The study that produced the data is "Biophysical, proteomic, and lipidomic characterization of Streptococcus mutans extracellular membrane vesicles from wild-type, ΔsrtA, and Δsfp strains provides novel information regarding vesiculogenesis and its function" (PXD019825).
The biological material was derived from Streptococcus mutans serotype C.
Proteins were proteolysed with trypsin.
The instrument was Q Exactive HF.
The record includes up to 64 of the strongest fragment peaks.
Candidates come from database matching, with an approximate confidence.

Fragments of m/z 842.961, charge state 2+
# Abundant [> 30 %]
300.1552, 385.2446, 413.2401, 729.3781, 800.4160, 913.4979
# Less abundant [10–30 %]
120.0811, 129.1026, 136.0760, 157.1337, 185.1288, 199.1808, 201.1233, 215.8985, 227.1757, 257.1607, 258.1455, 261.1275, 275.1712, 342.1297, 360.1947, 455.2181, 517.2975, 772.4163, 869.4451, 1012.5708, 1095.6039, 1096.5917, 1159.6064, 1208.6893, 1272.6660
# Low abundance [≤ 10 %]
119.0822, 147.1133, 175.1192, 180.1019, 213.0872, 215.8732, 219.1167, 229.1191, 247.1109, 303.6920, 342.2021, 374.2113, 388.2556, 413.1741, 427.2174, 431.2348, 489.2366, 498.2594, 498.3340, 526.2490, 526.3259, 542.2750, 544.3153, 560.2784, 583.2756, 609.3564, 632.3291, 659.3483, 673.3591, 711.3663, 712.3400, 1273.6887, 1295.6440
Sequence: LADIIM(ox)VLAPDEIQK [99%]
PTMs: oxidation on M6 | Theoretical neutral mass: 1683.9117 Da | Share of listed intensity explained: 77% | Cleavages seen: 13 of 14 | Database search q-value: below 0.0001 | Protein: Ketol-acid reductoisomerase (NADP(+)) (ilvC, Q8DW43) | Precursor neutral mass: 1683.907 Da | Order not fixed by the main ion series: L1-A2
Fragment matches: 129.10 y1-18 | 147.11 y1 | 157.13 a2 | 185.13 b2 | 199.18 internal-II-28 | 201.12 internal-DI-28 | 213.09 internal-PD | 219.12 internal-M(ox)V-28 | 227.18 internal-II | 229.12 internal-DI | 247.11 internal-M(ox)V | 257.16 y2-18 | 258.15 y2-17 | 261.13 internal-IM(ox) | 275.17 y2 | 300.16 b3 | 342.13 internal-PDE | 342.20 internal-DII | 360.19 internal-IM(ox)V | 374.21 internal-IIM(ox) | 385.24 a4 | 388.26 y3 | 413.24 b4 | 431.23 internal-M(ox)VLA | 489.24 internal-DIIM(ox) | 517.30 y4 | 526.33 b5 | 583.28 internal-PDEIQ | 609.36 b6-64 | 632.33 y5 | 673.36 b6 | 711.37 y6-18 | 729.38 y6 | 800.42 y7 | 913.50 y8 | 1012.57 y9 | 1095.60 y10-64 | 1159.61 y10 | 1208.69 y11-64